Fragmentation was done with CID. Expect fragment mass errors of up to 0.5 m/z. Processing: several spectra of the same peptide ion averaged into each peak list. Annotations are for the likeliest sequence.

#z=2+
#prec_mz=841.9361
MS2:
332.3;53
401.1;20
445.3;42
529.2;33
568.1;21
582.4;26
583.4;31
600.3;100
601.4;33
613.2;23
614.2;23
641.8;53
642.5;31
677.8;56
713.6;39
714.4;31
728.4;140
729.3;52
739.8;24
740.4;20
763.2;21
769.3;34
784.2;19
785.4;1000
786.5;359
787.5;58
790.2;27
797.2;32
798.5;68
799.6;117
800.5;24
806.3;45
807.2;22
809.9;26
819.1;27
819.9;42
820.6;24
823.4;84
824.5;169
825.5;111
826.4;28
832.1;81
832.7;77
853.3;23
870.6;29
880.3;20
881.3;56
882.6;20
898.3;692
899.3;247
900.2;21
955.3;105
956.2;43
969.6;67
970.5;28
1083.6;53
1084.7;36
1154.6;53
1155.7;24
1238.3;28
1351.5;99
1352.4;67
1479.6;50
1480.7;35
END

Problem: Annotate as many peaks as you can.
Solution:
- y3, 332.3
- b4, 401.1
- y4, 445.3
- b5, 529.2
- b6-H2O, 582.4
- b6-NH3, 583.4
- b6, 600.3
- b6 M+1, 601.4
- y12++, 641.8
- y6, 728.4
- y6 M+1, 729.3
- y7 or b8, 785.4
- y8 or b9, 898.3
- b10, 955.3
- b10 M+1, 956.2
- y9, 969.6
- y9 M+1, 970.5
- y10, 1083.6
- y10 M+1, 1084.7
- y11, 1154.6
- y11 M+1, 1155.7
- b13, 1351.5
- b13 M+1, 1352.4
- b14, 1479.6
- b14 M+1, 1480.7

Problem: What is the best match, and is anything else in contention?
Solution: Q[Gln->pyro-Glu]FAAQANAIGPWIQGK - 0.99

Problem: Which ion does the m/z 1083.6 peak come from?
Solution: m/z 1083.6 is y10: the last 10 residues (NAIGPWIQGK), charge 1+.

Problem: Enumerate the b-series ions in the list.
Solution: b4, b5, b6, b10, b13 and b14.